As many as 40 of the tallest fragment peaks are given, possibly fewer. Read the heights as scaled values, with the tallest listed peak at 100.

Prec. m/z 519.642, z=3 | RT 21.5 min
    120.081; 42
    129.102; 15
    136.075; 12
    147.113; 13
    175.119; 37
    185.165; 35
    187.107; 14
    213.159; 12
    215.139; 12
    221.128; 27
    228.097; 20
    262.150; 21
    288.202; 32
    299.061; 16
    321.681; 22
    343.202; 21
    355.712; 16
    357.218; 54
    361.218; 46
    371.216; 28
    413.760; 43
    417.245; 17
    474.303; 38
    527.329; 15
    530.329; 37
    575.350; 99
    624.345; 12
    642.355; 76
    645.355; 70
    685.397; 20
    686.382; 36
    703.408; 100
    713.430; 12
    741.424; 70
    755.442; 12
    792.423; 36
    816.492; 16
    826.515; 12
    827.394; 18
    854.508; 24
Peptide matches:
1. RKLEDVIQTIVSR, probability 99%
Modifications: none | Chemical formula: C67H121N21O21 | Theoretical neutral mass: 1555.9046 Da | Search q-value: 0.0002 | From protein: Type II secretion system protein E (Cthe_1339, A3DF42) | Protein positions: 110-122 | Measured neutral mass: 1555.904 Da | Residues the ladder does not order: R1-E4
Fragment ions:
  175.119 y1
  262.150 y2
  361.218 y3
  474.303 y4
  575.350 y5
  703.408 y6
  816.492 y7
  527.329 b4
  642.355 b5
  321.681 b5^2
  741.424 b6
  371.216 b6^2
  854.508 b7
  685.397 y6-H2O
  686.382 y6-NH3
  624.345 b5-H2O
  713.430 a6
  826.515 a7
  185.165 int. VI-CO
  187.107 int. VS
  213.159 int. VI
  215.139 int. TI

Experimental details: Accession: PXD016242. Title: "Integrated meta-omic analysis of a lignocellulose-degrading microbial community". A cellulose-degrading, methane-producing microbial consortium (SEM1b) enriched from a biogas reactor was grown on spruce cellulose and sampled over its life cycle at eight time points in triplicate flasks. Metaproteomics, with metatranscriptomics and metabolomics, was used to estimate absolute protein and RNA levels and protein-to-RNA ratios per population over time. Experimental condition: organism: SEM1b microbial consortium (Ruminiclostridium thermocellum, Coprothermobacter proteolyticus, Methanothermobacter thermautotrophicus and others); material: cells from culture; medium: spruce cellulose medium; time: 18 h. The protein sample was treated with trypsin for digestion. Which instrument and fragmentation? Q Exactive and HCD.